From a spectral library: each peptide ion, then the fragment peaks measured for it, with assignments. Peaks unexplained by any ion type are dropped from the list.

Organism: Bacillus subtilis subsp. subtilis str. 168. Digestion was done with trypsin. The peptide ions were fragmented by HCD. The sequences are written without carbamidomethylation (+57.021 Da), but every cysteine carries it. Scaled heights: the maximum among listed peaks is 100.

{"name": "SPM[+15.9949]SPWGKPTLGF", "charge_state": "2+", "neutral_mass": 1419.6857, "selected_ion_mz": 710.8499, "Mz": [120.08, 157.10, 159.09, 166.09, 185.09, 223.11, 268.13, 314.11, 332.13, 419.16, 469.25, 534.29, 667.35, 719.41, 905.48, 906.48, 1002.54, 1089.57], "rel_int": [100, 34, 10, 20, 29, 56, 18, 9, 25, 22, 37, 30, 12, 20, 10, 11, 42, 18], "ann": ["imm(F)", "a2", "imm(W)", "y1", "b2", "y2", "b3-CH4SO", "b3-H2O", "b3", "b4", "int PWGK", "y5", "int PWGKPT", "y7", "y8", "y8 iso1", "y9", "y10"]}
Assignment confidence: near certain, 99%

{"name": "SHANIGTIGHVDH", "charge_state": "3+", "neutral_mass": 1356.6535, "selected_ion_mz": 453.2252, "Mz": [110.07, 156.08, 167.09, 171.11, 186.09, 187.14, 195.09, 197.10, 207.09, 209.14, 215.14, 225.10, 237.13, 253.09, 254.12, 271.10, 278.12, 282.63, 294.16, 296.13, 308.17, 339.17, 352.16, 370.17, 409.18, 410.18, 495.27, 507.23, 523.26, 546.24, 564.25, 580.28, 663.32, 677.34, 681.33, 817.40, 835.41], "rel_int": [100, 53, 24, 7, 32, 10, 58, 24, 7, 6, 10, 94, 8, 15, 18, 42, 10, 12, 22, 29, 12, 8, 21, 32, 31, 51, 7, 13, 18, 9, 52, 18, 15, 15, 12, 8, 15], "ann": ["imm(H)", "y1", "int GH-CO", "int IG", "int AN", "int TI-CO", "int GH", "a2", "b2-H2O", "int HV-CO", "int TI", "b2", "int HV", "y2-H2O", "y4^2", "y2", "b3-H2O", "y5^2", "int GHV", "b3", "int IGH", "y6^2", "y3-H2O", "y3", "int GHVD", "b4", "a5", "y4", "b5", "y5-H2O", "y5", "b6", "b7-H2O", "y6", "b7", "y8-H2O", "y8"]}
Assignment confidence: near certain, 99%

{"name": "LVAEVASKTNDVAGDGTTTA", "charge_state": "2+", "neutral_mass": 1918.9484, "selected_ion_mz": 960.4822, "Mz": [173.09, 185.16, 191.10, 213.16, 284.20, 292.15, 300.15, 313.11, 331.12, 343.16, 371.19, 385.24, 399.22, 413.24, 512.30, 583.34, 622.26, 899.51, 1128.57, 1227.65, 1280.65, 1281.68, 1298.67, 1408.64], "rel_int": [19, 98, 32, 100, 58, 15, 62, 8, 18, 8, 16, 25, 17, 69, 23, 16, 8, 8, 21, 17, 16, 25, 15, 14], "ann": ["y2-H2O", "a2", "y2", "b2", "b3", "y3", "int VAE", "int TND-H2O", "int TND", "int DVAG", "int AEVA", "a4", "int VAEV", "b4", "b5", "b6", "y7", "b9", "b11", "b12", "b13-H2O", "b13-NH3", "b13", "y15"]}
Assignment confidence: near certain, 99%

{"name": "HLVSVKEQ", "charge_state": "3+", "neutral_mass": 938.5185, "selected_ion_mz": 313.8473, "Mz": [102.05, 110.07, 129.07, 130.05, 147.08, 223.15, 228.17, 240.13, 251.15, 258.11, 258.14, 259.09, 276.12, 332.21, 339.20, 350.22, 357.21, 386.20, 387.19, 404.21, 419.24, 437.25, 444.24, 503.28, 518.31], "rel_int": [9, 97, 6, 19, 8, 81, 9, 24, 100, 18, 7, 5, 6, 63, 7, 29, 6, 3, 8, 40, 30, 16, 5, 8, 5], "ann": ["imm(E)", "imm(H)", "y1-H2O", "y1-NH3", "y1", "a2", "int VK", "int KE-H2O", "b2", "y2-H2O", "int KE", "y2-NH3", "y2", "b3-H2O", "int VKE-H2O", "b3", "int VKE", "y3-H2O", "y3-NH3", "y3", "b4-H2O", "b4", "int SVKE", "y4", "b5-H2O"]}
Assignment confidence: near certain, 99%